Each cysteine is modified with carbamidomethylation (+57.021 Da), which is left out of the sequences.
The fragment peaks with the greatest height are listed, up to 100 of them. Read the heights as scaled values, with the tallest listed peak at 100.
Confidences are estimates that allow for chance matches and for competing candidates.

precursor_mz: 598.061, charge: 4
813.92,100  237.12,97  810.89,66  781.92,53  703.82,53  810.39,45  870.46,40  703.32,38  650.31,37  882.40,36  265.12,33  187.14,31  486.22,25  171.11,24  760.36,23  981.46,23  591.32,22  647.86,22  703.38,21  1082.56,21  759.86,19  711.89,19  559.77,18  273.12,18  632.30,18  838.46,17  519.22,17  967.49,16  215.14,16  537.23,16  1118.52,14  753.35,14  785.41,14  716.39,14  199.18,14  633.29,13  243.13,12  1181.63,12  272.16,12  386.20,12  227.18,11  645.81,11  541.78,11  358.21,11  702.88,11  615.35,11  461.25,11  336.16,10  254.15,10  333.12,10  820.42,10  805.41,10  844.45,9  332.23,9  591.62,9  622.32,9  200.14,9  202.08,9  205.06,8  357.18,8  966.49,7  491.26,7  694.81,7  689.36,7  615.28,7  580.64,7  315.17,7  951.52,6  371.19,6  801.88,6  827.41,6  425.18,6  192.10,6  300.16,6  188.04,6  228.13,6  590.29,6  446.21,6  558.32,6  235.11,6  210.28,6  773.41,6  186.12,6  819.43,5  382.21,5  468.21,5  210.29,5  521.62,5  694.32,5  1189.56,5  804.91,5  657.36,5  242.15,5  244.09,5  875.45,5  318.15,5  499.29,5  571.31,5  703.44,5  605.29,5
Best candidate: TYASNILGM(+15.99)QLVTHQTGPEGKK
Posterior probability: 99%
Not ruled out: none in contention
Modified residues: oxidation on M9
Elemental formula: C103H169N29O34S
Cleavages seen: 16 of 21
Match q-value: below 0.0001
Protein match: Succinate--CoA ligase [ADP-forming] subunit beta (sucC, Q0KE75)
Protein positions: 71-92
Order not fixed by the main ion series: T1-Y2, S4-N5, P18-E19, G20-K22
Annotated peaks:
- y3, 332.23
- y5, 558.32
- y6, 615.35
- y7, 716.39
- y8, 844.45
- y9^2, 491.26
- y10, 1082.56
- y10^2, 541.78
- y11, 1181.63
- y11^2, 591.32
- y12^2, 647.86
- y13^2, 711.89
- y14^2, 785.41
- y15^2, 813.92
- y16^2, 870.46
- y16^3, 580.64
- b2, 265.12
- b3, 336.16
- b5, 537.23
- b6, 650.31
- b8, 820.42
- y13-H2O^2, 702.88
- y13-NH3^2, 703.38
- y15-CH4SO^2, 781.92
- y15-H2O^2, 804.91
- y15-NH3^2, 805.41
- y16-CH4SO^2, 838.46
- b3-H2O, 318.15
- b5-H2O, 519.22
- b6-H2O, 632.30
- b6-NH3, 633.29
- a2, 237.12
- a6, 622.32
- internal-LG, 171.11
- internal-GK, 186.12
- internal-IL-CO, 199.18
- internal-NI-CO, 200.14
- internal-SN, 202.08
- internal-GM(+15.99), 205.06
- internal-IL, 227.18
- internal-NI, 228.13
- internal-YA, 235.11
- internal-QL, 242.15
- internal-ASN, 273.12
- internal-SNI, 315.17
- internal-GM(+15.99)Q, 333.12
- internal-ASNI, 386.20
- internal-LGM(+15.99)Q, 446.21

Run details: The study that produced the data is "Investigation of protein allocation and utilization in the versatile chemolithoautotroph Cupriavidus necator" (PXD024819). Biological source: Cupriavidus necator H16. Proteins were digested with trypsin. Mass spectrometer: Q Exactive HF. Fragmentation method: HCD.